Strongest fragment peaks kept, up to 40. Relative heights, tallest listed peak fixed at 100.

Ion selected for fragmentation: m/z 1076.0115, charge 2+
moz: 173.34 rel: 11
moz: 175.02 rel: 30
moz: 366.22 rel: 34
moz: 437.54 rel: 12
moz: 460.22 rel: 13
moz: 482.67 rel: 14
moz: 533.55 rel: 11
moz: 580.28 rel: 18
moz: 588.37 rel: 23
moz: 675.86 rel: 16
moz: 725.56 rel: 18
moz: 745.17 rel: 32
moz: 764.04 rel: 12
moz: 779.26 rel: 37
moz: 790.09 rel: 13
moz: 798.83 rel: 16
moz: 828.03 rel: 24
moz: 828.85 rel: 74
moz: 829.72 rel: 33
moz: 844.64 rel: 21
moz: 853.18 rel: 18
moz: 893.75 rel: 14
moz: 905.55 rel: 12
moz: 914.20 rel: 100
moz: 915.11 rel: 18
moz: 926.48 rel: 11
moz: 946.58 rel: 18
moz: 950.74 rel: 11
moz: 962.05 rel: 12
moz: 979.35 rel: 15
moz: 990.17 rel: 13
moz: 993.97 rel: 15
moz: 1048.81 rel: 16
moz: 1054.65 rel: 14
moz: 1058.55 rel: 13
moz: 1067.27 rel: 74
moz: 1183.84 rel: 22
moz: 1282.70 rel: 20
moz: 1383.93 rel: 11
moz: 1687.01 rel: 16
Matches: {"IDHVDGMTVEEAEHQIATR": 0.99}
Modifications: none; Elemental formula: C89H143N27O33S; Precursor error: +1.0 ppm; Explained intensity: 35%; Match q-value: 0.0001
Fragment annotation:
175.02: y1
366.22: b3
460.22: y4
580.28: b5
588.37: y5
725.56: y6
893.75: y16(2+)
962.05: y17(2+)
1054.65: y9
1067.27: parent-18(2+)
1183.84: y10
1282.70: y11
1383.93: y12
1687.01: y15

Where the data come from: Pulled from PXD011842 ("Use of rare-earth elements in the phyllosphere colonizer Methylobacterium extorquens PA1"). Organism: Methylorubrum extorquens PA1. Digestion protease: trypsin. How were the spectra acquired? On Orbitrap Fusion, using HCD. Fragment m/z values are accurate only to about 0.5.